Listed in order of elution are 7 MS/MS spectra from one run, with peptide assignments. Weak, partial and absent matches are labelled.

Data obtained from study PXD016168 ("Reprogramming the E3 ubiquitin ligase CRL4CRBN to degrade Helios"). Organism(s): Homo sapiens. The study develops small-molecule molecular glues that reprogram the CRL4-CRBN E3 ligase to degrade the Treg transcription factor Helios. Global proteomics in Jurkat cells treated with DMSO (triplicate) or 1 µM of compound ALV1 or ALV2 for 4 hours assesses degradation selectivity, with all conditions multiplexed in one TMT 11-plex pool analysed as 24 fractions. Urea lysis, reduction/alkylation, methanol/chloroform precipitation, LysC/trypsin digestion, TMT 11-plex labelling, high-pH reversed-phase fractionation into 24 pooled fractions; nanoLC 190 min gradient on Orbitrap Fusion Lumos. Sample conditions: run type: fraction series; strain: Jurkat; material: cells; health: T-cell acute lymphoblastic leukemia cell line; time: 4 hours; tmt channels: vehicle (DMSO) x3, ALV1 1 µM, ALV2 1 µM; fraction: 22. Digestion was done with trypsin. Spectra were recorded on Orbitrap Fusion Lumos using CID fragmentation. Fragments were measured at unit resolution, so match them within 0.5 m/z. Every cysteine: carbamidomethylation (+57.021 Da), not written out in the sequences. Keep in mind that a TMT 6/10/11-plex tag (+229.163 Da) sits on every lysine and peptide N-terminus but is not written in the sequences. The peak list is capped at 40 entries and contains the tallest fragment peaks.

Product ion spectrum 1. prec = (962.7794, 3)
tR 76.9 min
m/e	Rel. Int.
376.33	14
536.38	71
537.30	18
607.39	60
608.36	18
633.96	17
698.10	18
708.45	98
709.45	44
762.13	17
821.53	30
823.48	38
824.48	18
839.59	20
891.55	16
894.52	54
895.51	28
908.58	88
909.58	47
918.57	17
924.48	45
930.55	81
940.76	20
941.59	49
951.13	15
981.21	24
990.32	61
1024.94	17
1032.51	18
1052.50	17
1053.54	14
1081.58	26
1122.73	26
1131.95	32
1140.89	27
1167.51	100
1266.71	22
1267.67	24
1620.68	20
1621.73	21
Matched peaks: 376.33 y1 +K, 536.38 y2 +C, 607.39 y3 +A, 708.45 y4 +T, 821.53 y5 +L, 908.58 y6 +S, 1122.73 y8 +DV, 1266.71 y10 +GS, 633.96 y10++, 1032.51 y18++, 823.48 b6, 894.52 b7 +A, 1052.50 b9 +AS, 1620.68 b14, 839.59 b15++ +G, 990.32 b18++ +SDV, 1140.89 b21++ +SLT, 762.13 b14-H3PO4++, 981.21 b18-H2O++, 698.10 b13-H3PO4++ or y11++, 891.55 b17-H3PO4++ or y6-NH3, 940.76 b17++ or b18-H3PO4++, 930.55 p-H3PO4+++, 537.30 y2 iso1, 608.36 y3 iso1, 709.45 y4 iso1, 824.48 b6 iso1, 895.51 b7 iso1, 909.58 y6 iso1, 1053.54 b9 iso1, 1621.73 b14 iso1
Best hit: GGSYTQAASS[+79.9663]DSAQGSDVSLTACK, probability 40%; else GGSYTQAASSDS[+79.9663]AQGSDVSLTACK, probability 40%; else GGSYTQAAS[+79.9663]SDSAQGSDVSLTACK, probability 15%
Source protein: HLA class I histocompatibility antigen, A alpha chain (HLA-A, P04439)

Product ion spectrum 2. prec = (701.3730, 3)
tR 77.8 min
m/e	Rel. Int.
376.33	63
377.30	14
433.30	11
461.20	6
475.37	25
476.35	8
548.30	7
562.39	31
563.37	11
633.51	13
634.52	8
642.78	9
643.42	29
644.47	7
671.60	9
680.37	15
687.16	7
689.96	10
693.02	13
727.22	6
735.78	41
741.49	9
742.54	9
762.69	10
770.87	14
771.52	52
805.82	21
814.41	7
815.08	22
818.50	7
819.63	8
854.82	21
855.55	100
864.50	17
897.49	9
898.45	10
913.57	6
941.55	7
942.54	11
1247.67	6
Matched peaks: 376.33 y1 +K, 475.37 y2 +V, 562.39 y3 +S, 633.51 y4 +A, 818.50 y7 +GGA, 897.49 b6, 642.78 b9++ +SNW, 671.60 b10++ +G, 735.78 b12++ +GA, 770.87 b13++ +A, 814.41 b14++ +S, 377.30 y1 iso1, 476.35 y2 iso1, 563.37 y3 iso1
Best hit: PQDNNVSNWGGAASVK, probability 90%
Mods: only the fixed ones | Monoisotopic mass: 2101.0958 Da | Intensity explained: 38% | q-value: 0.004 | Source protein: Trinucleotide repeat-containing gene 6C protein (TNRC6C, Q9HCJ0)

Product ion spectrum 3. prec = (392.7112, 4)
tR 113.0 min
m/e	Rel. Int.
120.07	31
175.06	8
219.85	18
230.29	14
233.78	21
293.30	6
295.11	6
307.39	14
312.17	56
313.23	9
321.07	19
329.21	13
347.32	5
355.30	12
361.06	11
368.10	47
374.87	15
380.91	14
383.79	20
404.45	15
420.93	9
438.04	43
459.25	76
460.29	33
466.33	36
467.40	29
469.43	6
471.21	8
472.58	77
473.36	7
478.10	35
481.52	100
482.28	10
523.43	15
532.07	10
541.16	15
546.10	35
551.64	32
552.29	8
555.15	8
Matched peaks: 175.06 y1 +R, 312.17 y2 +H, 459.25 y3 +F, 230.29 y3++, 347.32 y5++ +SF, 404.45 y6++ +N, 478.10 y7++ +F, 551.64 y8++ +F, 368.10 y8+++, 329.21 b1 +V, 466.33 b2 +H, 233.78 b2++, 307.39 b3++ +F, 380.91 b4++ +F, 438.04 b5++ +N, 481.52 b6++ +S, 555.15 b7++ +F, 295.11 y2-NH3, 120.07 imm. F
Best hit: VHFFNSFFHR at M+1, probability 99%
Mods: only the fixed ones | Monoisotopic mass: 1565.8095 Da | Intensity explained: 61% | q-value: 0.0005 | Source protein: Sentrin-specific protease 5 (SENP5, Q96HI0)

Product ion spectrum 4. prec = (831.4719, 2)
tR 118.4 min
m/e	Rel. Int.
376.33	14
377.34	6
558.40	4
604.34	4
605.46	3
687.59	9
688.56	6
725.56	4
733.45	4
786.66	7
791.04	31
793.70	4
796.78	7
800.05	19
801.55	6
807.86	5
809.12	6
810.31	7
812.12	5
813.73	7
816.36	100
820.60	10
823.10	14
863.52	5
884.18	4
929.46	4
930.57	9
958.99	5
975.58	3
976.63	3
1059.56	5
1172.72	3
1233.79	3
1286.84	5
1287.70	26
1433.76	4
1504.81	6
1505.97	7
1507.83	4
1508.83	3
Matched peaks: 376.33 y1 +K, 604.34 y3 +LD, 733.45 y4 +E, 975.58 y6 +IQ[+0.9840], 558.40 b3 +SIQ, 687.59 b4 +E, 929.46 b6 +IQ[+0.9840], 1286.84 b9 +ELD
Best hit: SIQEIQ[+0.9840]ELDK, probability 95%
Mods: deamidation on Q6 | Monoisotopic mass: 1660.9289 Da | Intensity explained: 12% | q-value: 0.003 | Source protein: Rho GDP-dissociation inhibitor 1 (ARHGDIA, P52565)

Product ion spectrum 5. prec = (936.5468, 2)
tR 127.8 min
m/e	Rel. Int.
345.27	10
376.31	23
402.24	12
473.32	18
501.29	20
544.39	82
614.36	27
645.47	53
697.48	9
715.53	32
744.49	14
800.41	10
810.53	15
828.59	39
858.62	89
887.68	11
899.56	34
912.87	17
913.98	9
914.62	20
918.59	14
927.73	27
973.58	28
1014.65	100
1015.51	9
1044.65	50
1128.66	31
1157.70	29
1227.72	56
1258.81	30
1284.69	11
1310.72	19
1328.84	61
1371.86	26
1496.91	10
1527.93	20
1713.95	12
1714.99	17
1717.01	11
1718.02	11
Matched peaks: 376.31 y1 +K, 544.39 y3 +PA, 645.47 y4 +T, 744.49 y5 +V, 858.62 y6 +N, 973.58 y7 +N[+0.9840], 1044.65 y8 +A, 1157.70 y9 +L, 1258.81 y10 +T, 1371.86 y11 +L, 1527.93 y13 +GV, 345.27 b1 +D, 402.24 b2 +G, 501.29 b3 +V, 614.36 b4 +L, 715.53 b5 +T, 828.59 b6 +L, 899.56 b7 +A, 1014.65 b8 +N[+0.9840], 1128.66 b9 +N, 1227.72 b10 +V, 1328.84 b11 +T, 1496.91 b13 +PA, 697.48 b5-H2O, 810.53 b6-H2O, 1310.72 b11-H2O, 473.32 a3, 927.73 p-H2O++, 1015.51 b8 iso1
Best hit: DGVLTLAN[+0.9840]NVTPAK, probability 99%
Mods: deamidation on N8 | Monoisotopic mass: 1871.0770 Da | Intensity explained: 87% | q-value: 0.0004 | Source protein: Microtubule-associated protein 4 (MAP4, P27816)

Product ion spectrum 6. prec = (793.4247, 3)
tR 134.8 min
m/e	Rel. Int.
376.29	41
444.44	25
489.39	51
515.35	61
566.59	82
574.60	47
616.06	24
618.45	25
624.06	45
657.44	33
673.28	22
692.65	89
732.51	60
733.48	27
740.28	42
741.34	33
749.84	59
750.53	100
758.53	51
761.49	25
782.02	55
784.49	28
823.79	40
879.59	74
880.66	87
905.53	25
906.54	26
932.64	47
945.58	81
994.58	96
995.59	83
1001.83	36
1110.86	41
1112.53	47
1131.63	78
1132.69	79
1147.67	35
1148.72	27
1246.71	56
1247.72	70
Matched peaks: 376.29 y1 +K, 489.39 y2 +L, 618.45 y3 +E, 732.51 y4 +N, 879.59 y5 +F, 994.58 y6 +D, 1131.63 y7 +H, 566.59 y7++, 616.06 y8++ +V, 673.28 y9++ +N, 515.35 b3 +GLD, 657.44 b5 +AA, 758.53 b6 +T, 905.53 b7 +F, 1147.67 b9 +QN, 1246.71 b10 +V, 624.06 b10++, 692.65 b11++ +H, 749.84 b12++ +D, 823.79 b13++ +F, 880.66 b14++ +N, 1001.83 b16++ +EL, 574.60 b9++ or y12+++, 733.48 y4 iso1, 1148.72 b9 iso1
Best hit: GLDAATFQNVHDFNELK at M+1, probability 85%; else GLDAATFQN[+0.9840]VHDFNELK, probability 15%
Mods: only the fixed ones | Monoisotopic mass: 2376.2480 Da | Intensity explained: 62% | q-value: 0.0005 | Source protein: Centrosome and spindle pole-associated protein 1 (CSPP1, Q1MSJ5)

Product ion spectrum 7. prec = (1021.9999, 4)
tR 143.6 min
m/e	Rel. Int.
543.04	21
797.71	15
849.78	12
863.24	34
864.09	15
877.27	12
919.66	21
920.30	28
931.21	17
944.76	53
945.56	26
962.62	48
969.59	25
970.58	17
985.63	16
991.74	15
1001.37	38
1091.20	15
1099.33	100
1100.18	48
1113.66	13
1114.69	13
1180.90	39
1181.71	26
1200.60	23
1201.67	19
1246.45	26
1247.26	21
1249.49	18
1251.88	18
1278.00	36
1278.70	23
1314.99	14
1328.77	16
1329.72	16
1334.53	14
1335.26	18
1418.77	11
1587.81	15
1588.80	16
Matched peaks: 969.59 y9, 1113.66 y11 +SG, 1200.60 y12 +S, 1328.77 y13 +Q, 797.71 y15++ +HQ, 1099.33 y21++, 1180.90 y22++ +Y, 1249.49 y23++ +H, 1278.00 y24++ +G, 1334.53 y25++ +I, 1587.81 b13, 863.24 b14++ +H, 944.76 b15++ +Y, 1246.45 b21++, 1314.99 b22++ +H, 919.66 b23+++ +Q, 962.62 b24+++ +Q, 970.58 y9 iso1, 1201.67 y12 iso1, 1329.72 y13 iso1, 1588.80 b13 iso1
Best hit: MEGPPPTYSEVIGHYPGSSFQHQQSSGPPSLLEGTR at M+1, probability 85%
Mods: only the fixed ones | Monoisotopic mass: 4082.9635 Da | Intensity explained: 60% | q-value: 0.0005 | Source protein: Protein TMEPAI (PMEPA1, Q969W9)